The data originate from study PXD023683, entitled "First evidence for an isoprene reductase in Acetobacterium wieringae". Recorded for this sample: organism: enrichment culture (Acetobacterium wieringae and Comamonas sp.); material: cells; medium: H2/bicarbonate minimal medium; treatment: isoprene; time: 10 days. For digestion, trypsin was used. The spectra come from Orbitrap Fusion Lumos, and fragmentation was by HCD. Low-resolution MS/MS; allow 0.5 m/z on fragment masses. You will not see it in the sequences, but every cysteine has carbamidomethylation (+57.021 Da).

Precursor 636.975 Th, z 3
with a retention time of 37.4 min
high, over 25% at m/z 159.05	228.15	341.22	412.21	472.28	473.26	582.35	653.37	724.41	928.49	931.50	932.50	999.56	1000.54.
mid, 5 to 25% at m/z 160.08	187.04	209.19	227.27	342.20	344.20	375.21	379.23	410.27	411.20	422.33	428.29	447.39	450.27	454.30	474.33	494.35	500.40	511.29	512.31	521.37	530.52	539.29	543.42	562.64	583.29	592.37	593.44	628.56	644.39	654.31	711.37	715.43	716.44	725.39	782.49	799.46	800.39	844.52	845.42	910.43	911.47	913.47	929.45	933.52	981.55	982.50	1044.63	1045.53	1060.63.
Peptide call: APAIETSEEAWAAAVAHAN, 99%
Mods: none
Formula: C83H125N23O29
Backbone bonds with an ion: 9 of 18
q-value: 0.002
Precursor neutral mass: 1907.903 Da
Order taken from the database: A1-E8, H17-N19
Peaks accounted for: immonium W (159.05), y3 (341.22), y4 (412.21), a5 (454.30), y5-NH3 (494.35), b10^2+ (500.40), y5 (511.29), y5 isotope (512.31), y6 (582.35), b11^2+ (593.44), y7 (653.37), y7 isotope (654.31), y8 (724.41), y8 isotope (725.39), b8 (799.46), b8 isotope (800.39), b17-H2O^2+ (844.52), b9 (928.49), b9 isotope (929.45), y10 (981.55), y10 isotope (982.50), b10 (999.56), b10 isotope (1000.54)